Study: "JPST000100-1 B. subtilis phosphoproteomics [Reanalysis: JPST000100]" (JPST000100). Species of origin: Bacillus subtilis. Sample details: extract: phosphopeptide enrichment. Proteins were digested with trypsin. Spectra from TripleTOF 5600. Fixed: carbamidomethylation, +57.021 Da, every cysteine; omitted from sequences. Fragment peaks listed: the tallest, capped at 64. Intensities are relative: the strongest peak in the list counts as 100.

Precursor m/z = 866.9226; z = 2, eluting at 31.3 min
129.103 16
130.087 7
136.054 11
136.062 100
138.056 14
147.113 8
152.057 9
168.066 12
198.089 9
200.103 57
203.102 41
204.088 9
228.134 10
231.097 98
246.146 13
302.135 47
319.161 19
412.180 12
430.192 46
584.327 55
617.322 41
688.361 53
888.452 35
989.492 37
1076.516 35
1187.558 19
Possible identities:
1) TEAQVQSTAEAGQDVAK (0.99)
Modified residues: none
Intensity explained: 69%
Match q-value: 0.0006
Taxon: Bacillus subtilis
Measured neutral mass: 1731.831 Da
Order not fixed by the main ion series: T1-E2, V5-Q6, A9-E10, G12-A16
Ions assigned: 129.103 y1-H2O, 130.087 y1-NH3, 147.113 y1, 200.103 int(AQ), 203.102 a2, 228.134 int(QV), 231.097 b2, 302.135 b3, 412.180 b4-H2O, 430.192 b4, 617.322 y6, 688.361 y7, 888.452 y9, 989.492 y10, 1076.516 y11, 1187.558 y12-NH3